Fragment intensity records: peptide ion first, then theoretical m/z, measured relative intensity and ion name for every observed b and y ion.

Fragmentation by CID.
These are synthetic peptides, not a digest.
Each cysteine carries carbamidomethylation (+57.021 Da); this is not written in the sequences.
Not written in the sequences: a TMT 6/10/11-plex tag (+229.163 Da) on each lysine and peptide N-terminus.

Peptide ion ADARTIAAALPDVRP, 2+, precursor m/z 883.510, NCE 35
371.240 56 y3
416.234 5 b2
535.811 1 b9^2
583.320 2 y5
592.353 2 b10^2
643.372 2 b4
675.896 37 y13^2
696.404 1 y6
698.393 5 b12^2
733.410 3 y14^2
747.927 3 b13^2
767.441 2 y7
825.978 32 b14^2
838.478 2 y8
857.504 1 b6
909.515 2 y9
999.578 1 b8
1022.599 2 y10
1070.616 2 b9
1123.647 3 y11
1183.700 6 b10
1350.785 4 y13
1395.779 100 b12
1494.848 2 b13

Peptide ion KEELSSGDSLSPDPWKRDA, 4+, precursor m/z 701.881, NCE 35
358.739 2 b2^2
423.260 4 b3^2
479.802 3 b4^2
500.938 3 y11^3
501.290 82 y6^2
523.318 2 b5^2
558.804 1 y7^2
566.834 2 b6^2
587.428 3 b1
595.345 2 b7^2
607.330 2 y8^2
616.309 2 y15^3
650.846 4 y9^2
652.859 33 b8^2
654.004 7 y16^3
716.471 1 b2
740.032 1 y18^3
750.904 10 y11^2
752.917 10 b10^2
796.433 18 b11^2
836.928 2 y13^2
845.513 4 b3
880.444 2 y14^2
902.472 100 b13^2
904.520 4 y5
923.960 1 y15^2
958.597 1 b4
980.502 2 y16^2
1001.573 1 y6
1045.629 1 b5

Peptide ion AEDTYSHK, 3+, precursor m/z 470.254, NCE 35
188.642 1 y1^2
257.171 59 y2^2
300.687 48 y3^2
301.207 15 b1
376.276 84 y1
382.219 15 y4^2
430.250 11 b2
432.742 100 y5^2
490.256 6 y6^2
513.335 47 y2
517.243 18 b7^2
545.277 100 b3
554.777 2 y7^2
600.367 32 y3
646.325 45 b4
763.430 2 y4
809.388 30 b5
896.420 26 b6

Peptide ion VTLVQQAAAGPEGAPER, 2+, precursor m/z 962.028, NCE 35
329.239 2 b1
430.286 2 b2
472.251 4 y4
513.254 2 y11^2
543.370 4 b3
641.313 2 y13^2
747.389 1 y15^2
883.427 1 y9
954.464 2 y10
969.593 3 b7
1025.501 77 y11
1040.630 83 b8
1111.667 100 b9
1153.560 49 y12
1168.689 42 b10
1265.741 18 b11
1281.618 97 y13
1380.687 74 y14
1394.784 35 b12
1451.806 9 b13
1493.771 36 y15
1522.843 34 b14
1594.818 92 y16
1748.938 20 b16

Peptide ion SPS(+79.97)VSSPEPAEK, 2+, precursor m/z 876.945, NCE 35
317.202 28 b1
376.276 38 y1
414.255 11 b2
493.771 2 y7^2
505.318 11 y2
576.355 4 y3
581.253 7 b3
670.321 14 y10^2
673.408 100 y4
680.322 8 b4
718.847 5 y11^2
767.354 7 b5
802.451 12 y5
854.386 11 b6
899.504 96 y6
951.439 7 b7
986.536 39 y7
1073.568 68 y8
1080.481 33 b8
1172.636 47 y9
1177.534 1 b9
1248.571 3 b10
1339.634 25 y10
1377.614 11 b11
1436.687 20 y11

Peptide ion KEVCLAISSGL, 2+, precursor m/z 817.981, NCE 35
363.187 1 y4
476.271 1 y5
544.831 17 b5^2
547.309 1 y6
580.349 100 b6^2
587.428 3 b1
636.891 99 b7^2
680.407 37 b8^2
716.471 6 b2
723.923 14 b9^2
752.434 25 b10^2
975.570 3 b4
1088.654 6 b5
1159.691 13 b6
1272.775 9 b7
1359.807 1 b8

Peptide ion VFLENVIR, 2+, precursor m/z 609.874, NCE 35
175.119 7 y1
288.203 4 y2
329.239 28 b1
387.271 3 y3
476.307 22 b2
501.314 60 y4
589.391 32 b3
630.357 12 y5
718.434 58 b4
743.441 21 y6
832.477 57 b5
890.509 100 y7
931.545 67 b6
1044.629 40 b7

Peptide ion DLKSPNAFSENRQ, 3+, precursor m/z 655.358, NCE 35
303.178 1 y2
345.197 21 b1
408.273 14 b3^2
417.220 41 y3
451.789 26 b4^2
458.281 6 b2
500.316 3 b5^2
531.752 3 y9^2
546.263 3 y4
557.337 47 b6^2
575.268 1 y10^2
592.856 64 b7^2
633.295 19 y5
666.390 33 b8^2
709.906 25 b9^2
753.897 8 y11^2
774.427 100 b10^2
780.363 14 y6
810.439 44 y12^2
815.539 6 b3
831.449 18 b11^2
851.401 11 y7
902.571 10 b4
909.499 4 b12^2
965.444 4 y8
1062.496 16 y9
1149.528 8 y10

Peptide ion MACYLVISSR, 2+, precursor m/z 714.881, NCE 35
262.151 4 y2
349.183 9 y3
361.211 35 b1
432.248 20 b2
462.267 17 y4
561.336 17 y5
592.278 24 b3
674.420 18 y6
755.342 55 b4
837.483 26 y7
868.426 89 b5
967.494 100 b6
997.514 47 y8
1068.551 85 y9
1080.578 42 b7
1167.610 11 b8
1254.642 7 b9

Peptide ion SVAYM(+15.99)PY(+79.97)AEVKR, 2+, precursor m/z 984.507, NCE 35
317.202 7 b1
416.271 18 b2
487.308 34 b3
532.377 10 y2
537.781 1 y6^2
586.307 1 y7^2
631.445 16 y3
650.371 49 b4
741.357 6 y9^2
760.488 4 y4
776.875 6 y10^2
797.406 68 b5
826.409 7 y11^2
831.525 5 y5
894.459 29 b6
897.451 10 b11^2
1074.555 11 y6
1137.489 4 b7
1171.607 100 y7
1208.526 3 b8
1318.643 18 y8
1337.569 12 b9
1436.637 5 b10
1481.706 8 y9
1552.743 14 y10
1651.812 5 y11
1793.895 6 b11

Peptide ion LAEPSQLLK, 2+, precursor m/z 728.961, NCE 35
343.254 16 b1
376.276 19 y1
414.291 17 b2
489.360 12 y2
543.334 73 b3
602.444 7 y3
640.387 2 b4
817.534 5 y5
855.477 7 b6
914.587 100 y6
968.561 12 b7
1043.630 15 y7
1081.646 18 b8
1114.667 29 y8